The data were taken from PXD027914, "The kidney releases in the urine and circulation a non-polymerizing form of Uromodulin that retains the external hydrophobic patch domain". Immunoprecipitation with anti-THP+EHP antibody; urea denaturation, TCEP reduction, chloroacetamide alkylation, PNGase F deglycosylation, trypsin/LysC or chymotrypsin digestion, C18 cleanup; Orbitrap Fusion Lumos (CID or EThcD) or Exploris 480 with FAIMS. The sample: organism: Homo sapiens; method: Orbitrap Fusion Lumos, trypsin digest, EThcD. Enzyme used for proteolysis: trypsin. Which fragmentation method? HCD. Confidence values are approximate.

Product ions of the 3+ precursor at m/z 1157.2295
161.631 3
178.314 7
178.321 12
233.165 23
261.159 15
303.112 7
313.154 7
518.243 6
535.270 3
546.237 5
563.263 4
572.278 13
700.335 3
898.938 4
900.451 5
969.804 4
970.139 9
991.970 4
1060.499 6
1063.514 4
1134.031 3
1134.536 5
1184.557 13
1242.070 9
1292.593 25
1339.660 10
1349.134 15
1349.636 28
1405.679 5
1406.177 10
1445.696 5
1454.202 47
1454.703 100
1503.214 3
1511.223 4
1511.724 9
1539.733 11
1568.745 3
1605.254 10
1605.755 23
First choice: FIMGNPLLTDTFHADRWDYLYSLQPGGGER
Conf.: 75%
Lower-ranked matches: FIMGNPLLTDTFHADRWDYLYSIQPGGGER (25%)
Leucine and isoleucine cannot be told apart here.
Precursor neutral mass: 3468.667 Da
Fragment matches (best match):
ion	m/z
a2	233.165
b2	261.159
int MGN	303.112
a5	535.270
b5-NH3	546.237
b5	563.263
y6	572.278
y7	700.335
y15(2+)	898.938
y9	900.451
y17(2+)	991.970
y18(2+)	1060.499
y10	1063.514
y19(2+)	1134.031
y19(2+)+i	1134.536
y20(2+)	1184.557
y21(2+)	1242.070
y22(2+)	1292.593
y12	1339.660
y23(2+)	1349.134
y23(2+)+i	1349.636
y24(2+)	1405.679
y24(2+)+i	1406.177
y25-NH3(2+)	1445.696
y25(2+)	1454.202
y25(2+)+i	1454.703
y26(2+)	1511.223
y26(2+)+i	1511.724
y27(2+)	1539.733
y28(2+)	1605.254
y28(2+)+i	1605.755